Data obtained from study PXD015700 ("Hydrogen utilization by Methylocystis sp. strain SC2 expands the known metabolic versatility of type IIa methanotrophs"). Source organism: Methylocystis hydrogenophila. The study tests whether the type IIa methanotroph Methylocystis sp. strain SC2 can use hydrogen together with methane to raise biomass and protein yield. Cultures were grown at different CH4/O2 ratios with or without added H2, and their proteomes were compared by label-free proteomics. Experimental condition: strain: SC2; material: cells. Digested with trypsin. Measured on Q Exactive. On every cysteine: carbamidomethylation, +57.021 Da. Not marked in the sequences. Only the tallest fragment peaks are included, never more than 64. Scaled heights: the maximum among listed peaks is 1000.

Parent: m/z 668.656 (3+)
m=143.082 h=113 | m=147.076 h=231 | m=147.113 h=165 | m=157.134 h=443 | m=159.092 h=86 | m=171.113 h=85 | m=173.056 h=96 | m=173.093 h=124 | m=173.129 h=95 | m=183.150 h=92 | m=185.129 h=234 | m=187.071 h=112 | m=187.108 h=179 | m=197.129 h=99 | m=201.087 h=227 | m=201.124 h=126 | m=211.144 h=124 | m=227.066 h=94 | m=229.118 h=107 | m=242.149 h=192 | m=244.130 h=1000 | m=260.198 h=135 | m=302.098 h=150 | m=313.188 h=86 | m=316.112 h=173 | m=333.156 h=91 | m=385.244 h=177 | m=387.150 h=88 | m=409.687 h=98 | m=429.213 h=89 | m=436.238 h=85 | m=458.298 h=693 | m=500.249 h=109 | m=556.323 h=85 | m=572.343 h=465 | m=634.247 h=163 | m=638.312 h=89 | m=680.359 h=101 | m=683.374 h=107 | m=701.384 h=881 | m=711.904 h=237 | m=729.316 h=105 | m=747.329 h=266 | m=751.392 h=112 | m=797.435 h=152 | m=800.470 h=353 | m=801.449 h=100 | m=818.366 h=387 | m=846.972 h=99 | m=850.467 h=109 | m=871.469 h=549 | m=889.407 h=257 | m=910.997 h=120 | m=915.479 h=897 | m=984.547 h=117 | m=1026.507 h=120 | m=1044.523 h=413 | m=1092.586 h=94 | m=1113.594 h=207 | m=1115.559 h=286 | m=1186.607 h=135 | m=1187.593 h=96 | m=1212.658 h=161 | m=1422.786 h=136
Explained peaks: 147.113: y1 +K, 260.198: y2 +L, 458.298: y4 +PT, 572.343: y5 +N, 701.384: y6 +E, 915.479: y8 +DV, 1044.523: y9 +E, 1115.559: y10 +A, 1186.607: y11 +A, 173.056: b2 +DG, 302.098: b3 +E, 634.247: b6 +QGF, 747.329: b7 +L, 818.366: b8 +A, 889.407: b9 +A, 683.374: y6-H2O, 1026.507: y9-H2O, 729.316: b7-H2O, 143.082: AA internal, 157.134: LA-CO internal, 173.093: AE-CO internal, 185.129: LA internal, 187.071: GE internal, 201.087: AE internal, 201.124: VE-CO internal, 229.118: VE internal, 316.112: AED internal, 333.156: QGF internal, 387.150: AAED internal
Match: DGEQGFLAAAEDVENPTLK (confidence 99%)
PTMs: none
Chemical formula: C86H134N22O33
Backbone bonds with an ion: 13 of 18
Order taken from the database: D1-G2, Q4-F6, D12-V13, P16-T17